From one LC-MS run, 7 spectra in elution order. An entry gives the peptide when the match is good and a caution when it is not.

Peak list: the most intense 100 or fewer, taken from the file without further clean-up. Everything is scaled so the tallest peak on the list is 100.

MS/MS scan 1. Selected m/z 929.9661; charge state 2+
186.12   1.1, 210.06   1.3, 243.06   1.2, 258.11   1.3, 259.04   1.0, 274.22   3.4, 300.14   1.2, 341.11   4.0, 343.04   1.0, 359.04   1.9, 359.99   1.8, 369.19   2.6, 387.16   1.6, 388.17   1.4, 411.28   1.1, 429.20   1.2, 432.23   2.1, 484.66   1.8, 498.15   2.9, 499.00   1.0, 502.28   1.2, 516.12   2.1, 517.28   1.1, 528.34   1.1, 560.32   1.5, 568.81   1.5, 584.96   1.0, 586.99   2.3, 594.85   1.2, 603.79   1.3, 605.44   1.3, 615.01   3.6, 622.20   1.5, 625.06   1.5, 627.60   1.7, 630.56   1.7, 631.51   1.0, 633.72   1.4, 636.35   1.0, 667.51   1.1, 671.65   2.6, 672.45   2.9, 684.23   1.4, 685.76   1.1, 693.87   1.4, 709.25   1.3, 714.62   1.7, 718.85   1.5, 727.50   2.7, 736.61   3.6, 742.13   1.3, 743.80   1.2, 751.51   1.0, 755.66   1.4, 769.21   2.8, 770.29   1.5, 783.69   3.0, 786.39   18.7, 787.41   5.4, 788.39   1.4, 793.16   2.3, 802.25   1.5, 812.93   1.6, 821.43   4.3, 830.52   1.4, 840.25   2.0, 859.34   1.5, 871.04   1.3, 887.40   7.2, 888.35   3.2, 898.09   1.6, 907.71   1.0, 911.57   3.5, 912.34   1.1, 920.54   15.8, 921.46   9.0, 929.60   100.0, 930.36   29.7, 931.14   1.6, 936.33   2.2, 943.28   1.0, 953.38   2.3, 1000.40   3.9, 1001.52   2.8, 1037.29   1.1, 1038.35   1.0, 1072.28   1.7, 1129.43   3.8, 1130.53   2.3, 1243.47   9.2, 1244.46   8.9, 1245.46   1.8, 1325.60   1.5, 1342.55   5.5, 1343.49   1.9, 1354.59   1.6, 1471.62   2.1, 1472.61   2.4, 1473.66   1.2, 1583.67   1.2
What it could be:
1. ESGIEVNELTPEQREK via the M+1 peak - 99%
Molecular formula: C77H128N22O31
Bonds covered: 11 of 15
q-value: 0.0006
Protein match: TRAP transporter solute receptor, DctP family (HMPREF0389_00949, D6GQH4)
Assignments:
258.11: y2-H2O
274.22: b3
359.04: a4
369.19: b4-H2O
387.16: b4
432.23: y3
498.15: b5-H2O
499.00: b5-H2O 13C
516.12: b5
560.32: y4
615.01: b6
622.20: y10++
671.65: y11++
769.21: y6-NH3
770.29: y6-NH3 13C
786.39: y6
787.41: y6 13C
821.43: y14++
840.25: b8-H2O
887.40: y7
888.35: y7 13C
920.54: precursor-H2O++
943.28: a9
953.38: b9-H2O
1000.40: y8
1001.52: y8 13C
1072.28: b10
1129.43: y9
1130.53: y9 13C
1243.47: y10
1244.46: y10 13C
1325.60: y11-NH3
1342.55: y11
1343.49: y11 13C
1471.62: y12
1472.61: y12 13C

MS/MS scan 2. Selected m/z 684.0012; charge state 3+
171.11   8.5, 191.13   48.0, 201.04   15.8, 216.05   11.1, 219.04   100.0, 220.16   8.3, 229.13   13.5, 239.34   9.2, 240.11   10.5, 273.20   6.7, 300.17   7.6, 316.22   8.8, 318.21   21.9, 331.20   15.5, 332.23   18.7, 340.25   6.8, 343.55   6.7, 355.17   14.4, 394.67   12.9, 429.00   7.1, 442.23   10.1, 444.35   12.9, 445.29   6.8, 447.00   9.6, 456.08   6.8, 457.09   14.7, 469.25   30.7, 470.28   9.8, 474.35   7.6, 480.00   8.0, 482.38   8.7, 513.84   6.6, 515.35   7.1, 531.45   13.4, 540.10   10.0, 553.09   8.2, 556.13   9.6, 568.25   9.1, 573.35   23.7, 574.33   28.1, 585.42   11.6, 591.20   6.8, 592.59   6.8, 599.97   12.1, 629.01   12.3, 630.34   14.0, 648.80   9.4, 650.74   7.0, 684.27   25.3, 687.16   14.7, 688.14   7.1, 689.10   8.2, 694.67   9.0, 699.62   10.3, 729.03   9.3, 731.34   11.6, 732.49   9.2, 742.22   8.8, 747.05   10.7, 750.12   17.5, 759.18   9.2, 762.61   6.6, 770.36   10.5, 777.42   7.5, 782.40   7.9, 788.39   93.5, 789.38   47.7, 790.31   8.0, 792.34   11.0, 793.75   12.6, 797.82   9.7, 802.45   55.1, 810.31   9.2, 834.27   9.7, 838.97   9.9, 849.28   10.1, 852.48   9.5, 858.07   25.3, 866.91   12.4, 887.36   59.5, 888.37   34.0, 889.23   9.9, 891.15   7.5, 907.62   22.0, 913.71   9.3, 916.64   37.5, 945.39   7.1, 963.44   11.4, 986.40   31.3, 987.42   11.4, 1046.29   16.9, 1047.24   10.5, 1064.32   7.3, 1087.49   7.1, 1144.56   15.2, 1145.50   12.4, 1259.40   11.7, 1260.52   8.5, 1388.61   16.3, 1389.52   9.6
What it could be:
1. FAVESQEN[Deamidated]GTVVGYVHGAGK - 90%
Molecular formula: C90H136N24O31
Bonds covered: 15 of 19
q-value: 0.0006
Protein match: Elongation factor Ts (tsf, D6GRY0)
Assignments:
191.13: a2
201.04: b2-H2O
219.04: b2
300.17: b3-H2O
318.21: b3
332.23: y4
394.67: y8++
444.35: y9++
469.25: y5
470.28: y5 13C
568.25: y6
630.34: y13++
731.34: y7
759.18: y15++
770.36: y8-H2O
782.40: b15-H2O++
788.39: y8
789.38: y8 13C
802.45: y16++
866.91: y17++
887.36: y9
916.64: y18++
945.39: b9-H2O
963.44: b9
986.40: y10
987.42: y10 13C
1064.32: b10
1087.49: y11
1144.56: y12
1388.61: y14
1389.52: y14 13C

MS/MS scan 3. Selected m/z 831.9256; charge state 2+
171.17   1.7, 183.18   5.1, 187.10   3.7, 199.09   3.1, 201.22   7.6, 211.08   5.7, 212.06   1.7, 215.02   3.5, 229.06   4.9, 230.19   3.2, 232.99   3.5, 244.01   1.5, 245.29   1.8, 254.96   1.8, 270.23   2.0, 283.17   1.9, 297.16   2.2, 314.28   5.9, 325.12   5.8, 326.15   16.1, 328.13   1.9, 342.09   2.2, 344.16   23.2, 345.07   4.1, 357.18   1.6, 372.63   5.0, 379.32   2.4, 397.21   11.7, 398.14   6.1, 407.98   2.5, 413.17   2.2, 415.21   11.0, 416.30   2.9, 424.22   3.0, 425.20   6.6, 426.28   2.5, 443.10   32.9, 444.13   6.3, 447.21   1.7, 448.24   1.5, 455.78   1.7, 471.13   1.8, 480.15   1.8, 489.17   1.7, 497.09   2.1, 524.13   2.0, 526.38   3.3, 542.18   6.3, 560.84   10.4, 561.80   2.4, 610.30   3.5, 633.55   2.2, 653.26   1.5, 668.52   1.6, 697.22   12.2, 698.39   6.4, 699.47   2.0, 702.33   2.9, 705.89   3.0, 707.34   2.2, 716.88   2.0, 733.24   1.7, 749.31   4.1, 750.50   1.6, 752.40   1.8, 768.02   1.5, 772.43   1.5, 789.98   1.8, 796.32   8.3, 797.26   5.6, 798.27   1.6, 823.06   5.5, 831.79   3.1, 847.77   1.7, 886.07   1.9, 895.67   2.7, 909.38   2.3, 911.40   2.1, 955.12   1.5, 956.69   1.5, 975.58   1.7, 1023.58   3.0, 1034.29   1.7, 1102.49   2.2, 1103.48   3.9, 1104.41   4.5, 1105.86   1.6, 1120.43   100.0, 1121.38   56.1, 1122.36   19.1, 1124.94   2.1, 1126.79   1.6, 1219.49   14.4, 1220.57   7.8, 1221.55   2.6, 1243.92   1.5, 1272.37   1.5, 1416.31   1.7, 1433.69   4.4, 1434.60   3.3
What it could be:
1. EVDVVPNIVSYNGEK via the M+1 peak - 99%
Molecular formula: C73H116N18O26
Bonds covered: 7 of 14
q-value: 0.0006
Protein match: YbbR-like protein (HMPREF0389_00367, D6GS11)
Assignments:
211.08: b2-H2O
229.06: b2
326.15: b3-H2O
344.16: b3
415.21: a4
425.20: b4-H2O
426.28: b4-H2O 13C
443.10: b4
444.13: b4 13C
542.18: b5
560.84: y10++
697.22: y6
698.39: y6 13C
796.32: y7
909.38: y8
1102.49: y10-H2O
1103.48: y10-NH3
1120.43: y10
1121.38: y10 13C
1219.49: y11
1220.57: y11 13C
1433.69: y13
1434.60: y13 13C

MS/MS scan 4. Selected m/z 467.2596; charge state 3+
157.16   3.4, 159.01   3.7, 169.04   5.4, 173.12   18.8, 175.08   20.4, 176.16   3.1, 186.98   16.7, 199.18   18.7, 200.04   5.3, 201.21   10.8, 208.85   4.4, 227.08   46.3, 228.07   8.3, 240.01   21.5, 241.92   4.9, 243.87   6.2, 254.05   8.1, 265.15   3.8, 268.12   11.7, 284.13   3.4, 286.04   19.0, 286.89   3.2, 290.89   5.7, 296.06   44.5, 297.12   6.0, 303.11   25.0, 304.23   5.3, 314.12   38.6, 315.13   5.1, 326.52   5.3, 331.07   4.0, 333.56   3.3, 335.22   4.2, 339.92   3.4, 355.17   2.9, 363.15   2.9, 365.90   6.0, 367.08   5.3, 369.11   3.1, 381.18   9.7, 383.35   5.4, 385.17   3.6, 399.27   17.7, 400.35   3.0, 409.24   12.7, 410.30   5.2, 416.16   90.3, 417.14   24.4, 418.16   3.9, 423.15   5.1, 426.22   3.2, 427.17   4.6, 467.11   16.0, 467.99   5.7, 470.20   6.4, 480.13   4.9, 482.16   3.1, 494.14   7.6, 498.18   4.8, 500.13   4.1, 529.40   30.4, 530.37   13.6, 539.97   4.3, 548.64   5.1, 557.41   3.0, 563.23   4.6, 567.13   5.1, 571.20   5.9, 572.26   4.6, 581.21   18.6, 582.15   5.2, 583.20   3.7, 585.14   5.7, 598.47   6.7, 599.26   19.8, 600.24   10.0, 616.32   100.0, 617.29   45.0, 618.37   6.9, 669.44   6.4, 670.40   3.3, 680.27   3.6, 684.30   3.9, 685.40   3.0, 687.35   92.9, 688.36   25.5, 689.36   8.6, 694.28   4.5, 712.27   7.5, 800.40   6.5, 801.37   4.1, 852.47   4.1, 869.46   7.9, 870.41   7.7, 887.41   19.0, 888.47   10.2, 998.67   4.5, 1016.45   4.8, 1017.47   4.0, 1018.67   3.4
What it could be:
1. EGVPESIASLIQR via the M+1 peak - 99%
Molecular formula: C60H103N17O21
Bonds covered: 11 of 12
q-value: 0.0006
Protein match: Na+/H+ antiporter NhaC (nhaC, D6GTK0)
Assignments:
159.01: a2
169.04: b2-H2O
175.08: y1
186.98: b2
268.12: b3-H2O
286.04: b3
303.11: y2
416.16: y3
417.14: y3 13C
494.14: b5-H2O
529.40: y4
530.37: y4 13C
581.21: b6-H2O
582.15: b6-H2O 13C
599.26: b6 or y5-NH3
616.32: y5
617.29: y5 13C
687.35: y6
688.36: y6 13C
694.28: b7-H2O
712.27: b7
800.40: y7
801.37: y7 13C
887.41: y8
888.47: y8 13C
1016.45: y9

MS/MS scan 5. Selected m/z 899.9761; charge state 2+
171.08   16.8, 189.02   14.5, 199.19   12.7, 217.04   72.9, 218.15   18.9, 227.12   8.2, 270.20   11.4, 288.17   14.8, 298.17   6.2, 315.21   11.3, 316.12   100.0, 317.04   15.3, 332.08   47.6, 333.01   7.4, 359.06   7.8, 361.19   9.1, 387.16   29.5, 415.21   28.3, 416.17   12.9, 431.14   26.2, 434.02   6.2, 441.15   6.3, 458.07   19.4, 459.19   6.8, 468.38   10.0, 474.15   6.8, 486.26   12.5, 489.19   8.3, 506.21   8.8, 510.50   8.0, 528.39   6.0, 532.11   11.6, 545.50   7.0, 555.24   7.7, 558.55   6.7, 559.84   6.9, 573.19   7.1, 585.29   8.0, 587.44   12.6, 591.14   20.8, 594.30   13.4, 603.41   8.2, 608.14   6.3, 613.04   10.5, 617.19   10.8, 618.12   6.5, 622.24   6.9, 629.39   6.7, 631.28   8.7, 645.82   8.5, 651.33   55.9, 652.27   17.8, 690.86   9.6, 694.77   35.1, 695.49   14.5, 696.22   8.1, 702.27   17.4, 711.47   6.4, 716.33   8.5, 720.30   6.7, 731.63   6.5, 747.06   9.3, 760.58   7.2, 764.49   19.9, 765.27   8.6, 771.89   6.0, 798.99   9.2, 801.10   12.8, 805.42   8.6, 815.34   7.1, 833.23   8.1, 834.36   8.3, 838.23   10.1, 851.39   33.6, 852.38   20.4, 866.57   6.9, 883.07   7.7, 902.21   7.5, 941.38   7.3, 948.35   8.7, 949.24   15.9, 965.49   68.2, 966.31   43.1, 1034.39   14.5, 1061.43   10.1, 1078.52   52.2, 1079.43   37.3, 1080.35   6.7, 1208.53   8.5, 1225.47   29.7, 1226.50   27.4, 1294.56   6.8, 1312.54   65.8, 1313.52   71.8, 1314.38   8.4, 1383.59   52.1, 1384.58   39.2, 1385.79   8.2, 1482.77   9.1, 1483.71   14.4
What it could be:
1. SEVVASFLNSIGYVNAK via the M+1 peak - 99%
Molecular formula: C81H128N20O26
Bonds covered: 13 of 16
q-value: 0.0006
Protein match: Rhodanese-like protein (HMPREF0389_01399, D6GTG1)
Assignments:
189.02: a2
217.04: b2
288.17: a3
298.17: b3-H2O
315.21: y3-NH3
316.12: b3
332.08: y3
387.16: a4
415.21: b4
431.14: y4
486.26: b5
555.24: b6-H2O
573.19: b6
594.30: y5
651.33: y6
652.27: y6 13C
702.27: b7-H2O
720.30: b7
764.49: y7
805.42: a8
815.34: b8-H2O
834.36: y8-NH3
851.39: y8
852.38: y8 13C
965.49: y9
966.31: y9 13C
1034.39: b10
1078.52: y10
1079.43: y10 13C
1208.53: y11-NH3
1225.47: y11
1226.50: y11 13C
1294.56: y12-H2O
1312.54: y12
1383.59: y13
1384.58: y13 13C
1482.77: y14

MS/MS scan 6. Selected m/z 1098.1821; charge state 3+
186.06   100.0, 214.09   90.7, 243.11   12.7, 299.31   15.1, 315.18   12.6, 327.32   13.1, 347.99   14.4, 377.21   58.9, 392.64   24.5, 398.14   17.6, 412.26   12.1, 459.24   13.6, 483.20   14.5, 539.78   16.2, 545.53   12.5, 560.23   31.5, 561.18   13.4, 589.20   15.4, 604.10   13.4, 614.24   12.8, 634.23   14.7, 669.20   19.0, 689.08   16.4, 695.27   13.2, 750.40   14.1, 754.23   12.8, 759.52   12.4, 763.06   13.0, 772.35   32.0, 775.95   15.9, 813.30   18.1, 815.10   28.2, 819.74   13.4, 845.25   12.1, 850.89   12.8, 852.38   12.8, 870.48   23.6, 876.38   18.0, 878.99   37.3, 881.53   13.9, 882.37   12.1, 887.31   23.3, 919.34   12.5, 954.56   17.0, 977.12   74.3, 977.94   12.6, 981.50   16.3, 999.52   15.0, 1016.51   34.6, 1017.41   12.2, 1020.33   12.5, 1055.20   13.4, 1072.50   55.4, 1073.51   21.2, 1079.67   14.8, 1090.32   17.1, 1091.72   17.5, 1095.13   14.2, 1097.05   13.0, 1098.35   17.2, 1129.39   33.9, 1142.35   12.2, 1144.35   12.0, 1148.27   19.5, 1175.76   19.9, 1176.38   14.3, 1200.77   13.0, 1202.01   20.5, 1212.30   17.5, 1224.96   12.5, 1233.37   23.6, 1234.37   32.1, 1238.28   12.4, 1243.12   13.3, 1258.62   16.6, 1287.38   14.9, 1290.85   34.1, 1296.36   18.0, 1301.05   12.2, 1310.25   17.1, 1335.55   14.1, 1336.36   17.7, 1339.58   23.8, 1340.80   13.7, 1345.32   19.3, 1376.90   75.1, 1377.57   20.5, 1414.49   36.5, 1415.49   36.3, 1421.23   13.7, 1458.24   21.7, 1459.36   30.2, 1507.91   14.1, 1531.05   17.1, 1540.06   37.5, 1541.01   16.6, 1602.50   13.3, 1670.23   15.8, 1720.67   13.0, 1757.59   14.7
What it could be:
1. NVYYATDDGSFGFHGM[Oxidation]VTALLEDLVNNQGK via the M+1 peak - 99%
Molecular formula: C145H215N37O49S
Bonds covered: 10 of 29
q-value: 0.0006
Protein match: Ferredoxin--NADP+ reductase, subunit alpha (HMPREF0389_00043, D6GR39)
Assignments:
186.06: a2 or y2-H2O
214.09: b2
315.18: y3-NH3
377.21: b3
560.23: y5
561.18: y5 13C
695.27: b6-NH3
772.35: y7
887.31: y8
999.52: b9 or y9-NH3
1016.51: y9
1017.41: y9 13C
1129.39: y10
1175.76: y22++
1233.37: b11 or y23++
1290.85: y24++
1376.90: y26++
1414.49: y13 or b26-H2O++
1458.24: y27++
1540.06: y28++

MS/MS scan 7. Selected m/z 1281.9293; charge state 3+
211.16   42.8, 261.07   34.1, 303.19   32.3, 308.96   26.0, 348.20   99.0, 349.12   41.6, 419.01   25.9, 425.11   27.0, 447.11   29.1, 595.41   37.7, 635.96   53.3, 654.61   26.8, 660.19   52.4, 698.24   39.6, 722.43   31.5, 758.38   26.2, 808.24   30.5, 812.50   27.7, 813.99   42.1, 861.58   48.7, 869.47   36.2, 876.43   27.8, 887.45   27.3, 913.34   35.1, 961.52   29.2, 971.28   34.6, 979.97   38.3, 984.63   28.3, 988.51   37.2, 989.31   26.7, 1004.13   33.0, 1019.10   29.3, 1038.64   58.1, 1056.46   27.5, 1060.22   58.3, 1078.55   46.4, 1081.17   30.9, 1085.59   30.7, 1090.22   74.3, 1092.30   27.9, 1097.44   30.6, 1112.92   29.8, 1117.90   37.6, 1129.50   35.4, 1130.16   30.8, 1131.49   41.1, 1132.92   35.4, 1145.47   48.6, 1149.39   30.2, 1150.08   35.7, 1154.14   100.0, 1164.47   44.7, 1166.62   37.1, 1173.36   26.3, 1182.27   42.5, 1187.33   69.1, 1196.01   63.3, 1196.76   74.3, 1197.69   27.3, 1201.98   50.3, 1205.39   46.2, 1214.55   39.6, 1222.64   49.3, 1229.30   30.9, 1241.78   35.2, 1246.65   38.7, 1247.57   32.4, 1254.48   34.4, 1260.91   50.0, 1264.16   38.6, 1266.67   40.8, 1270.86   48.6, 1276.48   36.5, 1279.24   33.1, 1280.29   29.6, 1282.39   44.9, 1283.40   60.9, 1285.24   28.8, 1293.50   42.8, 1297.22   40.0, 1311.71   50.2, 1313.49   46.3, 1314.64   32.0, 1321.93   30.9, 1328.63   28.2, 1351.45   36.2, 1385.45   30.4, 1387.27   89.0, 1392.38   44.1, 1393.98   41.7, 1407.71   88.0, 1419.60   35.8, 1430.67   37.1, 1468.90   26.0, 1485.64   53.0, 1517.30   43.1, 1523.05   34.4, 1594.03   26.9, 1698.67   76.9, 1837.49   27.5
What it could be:
1. HTIDTTDQFYEEENAFMDENTPIITNLAVEVSR via the M+1 peak - 65%
2. anything else - 35%
Assignments:
211.16: a2
660.19: y6
887.45: y8
971.28: b16++
988.51: y9
989.31: y9 13C
1117.90: y20++
1173.36: y21-H2O++ or y21-NH3++
1182.27: y21++
1214.55: y11
1222.64: b10
1246.65: y22++
1266.67: b21++
1311.71: y12
1351.45: b11

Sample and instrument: The material is from Filifactor alocis. Protein cleavage by trypsin. Instrument: Orbitrap Fusion, HCD. The fragment scans are low resolution (about ±0.5 m/z).